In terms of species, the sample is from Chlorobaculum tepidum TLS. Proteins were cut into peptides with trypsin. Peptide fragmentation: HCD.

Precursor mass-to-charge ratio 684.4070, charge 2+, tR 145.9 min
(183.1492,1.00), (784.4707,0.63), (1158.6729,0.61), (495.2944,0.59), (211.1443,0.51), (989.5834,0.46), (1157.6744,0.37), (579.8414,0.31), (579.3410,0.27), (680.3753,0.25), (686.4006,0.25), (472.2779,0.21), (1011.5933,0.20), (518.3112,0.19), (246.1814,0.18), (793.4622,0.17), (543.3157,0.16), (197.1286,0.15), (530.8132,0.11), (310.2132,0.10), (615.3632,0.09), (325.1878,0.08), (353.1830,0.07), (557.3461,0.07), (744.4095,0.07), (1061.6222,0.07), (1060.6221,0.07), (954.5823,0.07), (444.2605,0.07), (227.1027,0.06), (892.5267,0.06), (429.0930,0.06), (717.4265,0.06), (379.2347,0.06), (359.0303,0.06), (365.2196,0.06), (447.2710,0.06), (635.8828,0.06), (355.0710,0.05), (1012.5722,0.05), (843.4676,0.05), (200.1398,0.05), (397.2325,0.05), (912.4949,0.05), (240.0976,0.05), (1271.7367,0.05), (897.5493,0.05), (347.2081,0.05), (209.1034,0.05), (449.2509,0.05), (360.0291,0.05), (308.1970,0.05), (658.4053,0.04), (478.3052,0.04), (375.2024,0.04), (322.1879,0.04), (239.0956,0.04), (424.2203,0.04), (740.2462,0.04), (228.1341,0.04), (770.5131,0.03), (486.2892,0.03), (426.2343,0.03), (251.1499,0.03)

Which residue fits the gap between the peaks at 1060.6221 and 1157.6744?
The difference is 97.0523, which corresponds to proline (P), residue mass 97.0528.

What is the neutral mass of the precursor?
Subtract 1.00728 from the m/z and multiply the result by 2: 1366.799 Da.

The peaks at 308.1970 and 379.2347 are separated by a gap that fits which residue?
For a gap of 71.0377, the match is alanine (A), with residue mass 71.0371.

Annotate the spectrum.
183.1492,a2
495.2944,y9++
211.1443,b2
989.5834,y9
1157.6744,y11
579.8414,y11++ isotope
579.3410,y11++
680.3753,y6
472.2779,y4
518.3112,internal PVLHA
246.1814,y2
793.4622,y7
543.3157,y5
197.1286,internal PV
530.8132,y10++
310.2132,internal PVL
615.3632,internal PAPVLH
557.3461,b6-H2O
1061.6222,y10 isotope
1060.6221,y10
227.1027,internal PE
892.5267,y8
379.2347,b4
365.2196,internal PAPV
447.2710,internal PVLH
635.8828,y12++
397.2325,y7++
209.1034,internal HA
308.1970,b3
478.3052,internal PAPVL
322.1879,internal LHA
486.2892,y9-H2O++
251.1499,internal LH

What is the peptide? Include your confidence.
1) PLPAPVLHAPEVK, probability 99%

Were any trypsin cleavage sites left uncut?
No missed cleavages.